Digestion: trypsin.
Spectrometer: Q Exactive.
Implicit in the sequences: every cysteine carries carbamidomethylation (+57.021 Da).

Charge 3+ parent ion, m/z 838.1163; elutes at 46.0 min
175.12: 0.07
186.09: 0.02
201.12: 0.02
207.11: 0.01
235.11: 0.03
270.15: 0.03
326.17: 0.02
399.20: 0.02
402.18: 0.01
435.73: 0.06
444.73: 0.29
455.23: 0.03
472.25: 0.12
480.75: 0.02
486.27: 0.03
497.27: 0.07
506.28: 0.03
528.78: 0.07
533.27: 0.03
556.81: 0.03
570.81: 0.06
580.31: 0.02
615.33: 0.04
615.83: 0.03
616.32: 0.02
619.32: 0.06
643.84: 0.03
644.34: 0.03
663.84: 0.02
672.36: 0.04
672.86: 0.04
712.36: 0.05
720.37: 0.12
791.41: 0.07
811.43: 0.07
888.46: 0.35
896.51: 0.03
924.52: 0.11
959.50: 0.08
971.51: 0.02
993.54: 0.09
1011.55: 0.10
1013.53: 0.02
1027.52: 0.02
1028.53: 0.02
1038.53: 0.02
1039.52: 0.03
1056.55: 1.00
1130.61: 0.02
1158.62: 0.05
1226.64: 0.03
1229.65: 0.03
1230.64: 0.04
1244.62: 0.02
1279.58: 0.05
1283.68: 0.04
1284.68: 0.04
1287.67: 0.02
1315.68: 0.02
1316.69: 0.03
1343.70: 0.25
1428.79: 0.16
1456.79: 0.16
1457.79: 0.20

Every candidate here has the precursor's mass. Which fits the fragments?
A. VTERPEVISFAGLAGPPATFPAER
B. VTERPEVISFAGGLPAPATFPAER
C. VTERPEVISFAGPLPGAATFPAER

B, namely VTERPEVISFAGGLPAPATFPAER.

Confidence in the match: confident, 99%
Fragment assignments: 1056.55 y10; 888.46 y8; 444.73 y8++; 1343.70 b13; 1457.79 b14 isotope; 1456.79 b14; 1428.79 a14; 472.25 y4; 720.37 y6; 924.52 b8; 1011.55 b9; 993.54 b9-H2O; 959.50 y9; 791.41 y7; 528.78 y10++; 175.12 y1; 811.43 b7; 497.27 b9-H2O++; 435.73 y8-H2O++; 570.81 b10-H2O++; 619.32 y5; 1158.62 b10; 712.36 b6; 615.33 b11++; 1284.68 y13 isotope; 672.86 b13++ isotope; 1283.68 y13; 672.36 b13++; 270.15 PAT internal; 1039.52 y10-NH3; 506.28 b9++; 644.34 b12++ isotope; 486.27 b4; 455.23 y4-NH3; 643.84 b12++; 235.11 SF internal; 1226.64 y12; 1229.65 b11; 326.17 PEV internal; 186.09 AGG internal; 201.12 b2; 663.84 b13-NH3++; 207.11 SF-CO internal